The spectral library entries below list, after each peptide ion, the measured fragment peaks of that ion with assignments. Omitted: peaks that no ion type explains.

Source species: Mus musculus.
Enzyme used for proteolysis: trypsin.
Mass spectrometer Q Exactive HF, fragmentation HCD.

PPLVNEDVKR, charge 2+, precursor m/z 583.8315
{158.093, 25} (y1-NH3)
{167.118, 8} (a2)
{175.119, 100} (y1)
{195.113, 12} (b2)
{308.197, 15} (b3)
{310.213, 12} (int(PLV))
{379.271, 9} (a4)
{402.283, 50} (y3)
{407.266, 9} (b4)
{430.236, 7} (y7²⁺)
{517.311, 15} (y4)
{535.305, 33} (y9²⁺)
{646.353, 14} (y5)
{743.369, 13} (y6-NH3)
{760.396, 66} (y6)
{765.380, 16} (b7)
{859.465, 99} (y7)
{972.549, 57} (y8)
{1069.602, 71} (y9)
Certainty: 99%

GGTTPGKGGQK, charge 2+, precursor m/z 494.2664
{115.051, 4} (b2)
{129.103, 34} (y1-H2O)
{130.087, 15} (y1-NH3)
{131.082, 4} (int(GT-CO))
{141.066, 4} (int(GT-H2O))
{147.113, 12} (y1)
{155.082, 4} (int(PG))
{159.077, 4} (int(GT))
{171.113, 4} (int(TP-CO))
{186.124, 5} (int(GK))
{188.103, 5} (a3)
{198.088, 29} (b3-H2O)
{199.108, 2} (int(TP))
{216.098, 15} (b3)
{257.161, 2} (y2-H2O)
{258.145, 6} (y2-NH3)
{283.177, 13} (int(PGK))
{299.135, 27} (b4-H2O)
{327.682, 3} (y7-NH3²⁺)
{332.193, 4} (y3)
{336.196, 21} (y7²⁺)
{340.198, 5} (int(PGKG))
{372.189, 2} (y4-NH3)
{377.714, 3} (y8-H2O²⁺)
{386.720, 4} (y8²⁺)
{389.215, 22} (y4)
{397.220, 4} (int(PGKGG))
{517.311, 9} (y5)
{525.279, 16} (int(PGKGGQ))
{557.303, 3} (y6-NH3)
{574.332, 22} (y6)
{654.356, 8} (y7-NH3)
{671.385, 100} (y7)
{772.432, 8} (y8)
Certainty: 99%

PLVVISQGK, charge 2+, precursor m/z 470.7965
{129.102, 34} (y1-H2O)
{130.087, 13} (y1-NH3)
{147.113, 18} (y1)
{171.149, 5} (int(VV-CO))
{183.113, 3} (int(IS-H2O))
{183.149, 100} (a2)
{185.165, 11} (int(LV-CO))
{186.124, 5} (y2-H2O)
{199.144, 12} (int(VV))
{201.123, 3} (int(IS))
{204.134, 18} (y2)
{211.144, 59} (b2)
{213.160, 12} (int(LV))
{216.098, 7} (int(SQ))
{273.120, 5} (int(SQG))
{310.212, 17} (b3)
{312.228, 11} (int(LVV))
{314.183, 7} (y3-H2O)
{315.167, 12} (y3-NH3)
{332.193, 9} (y3)
{381.287, 4} (a4)
{401.214, 5} (y4-H2O)
{402.199, 4} (y4-NH3)
{409.281, 5} (b4)
{419.225, 46} (y4)
{428.250, 3} (int(VISQ))
{514.299, 4} (y5-H2O)
{532.309, 28} (y5)
{631.378, 26} (y6)
{730.447, 27} (y7)
{843.531, 7} (y8)
Certainty: 99%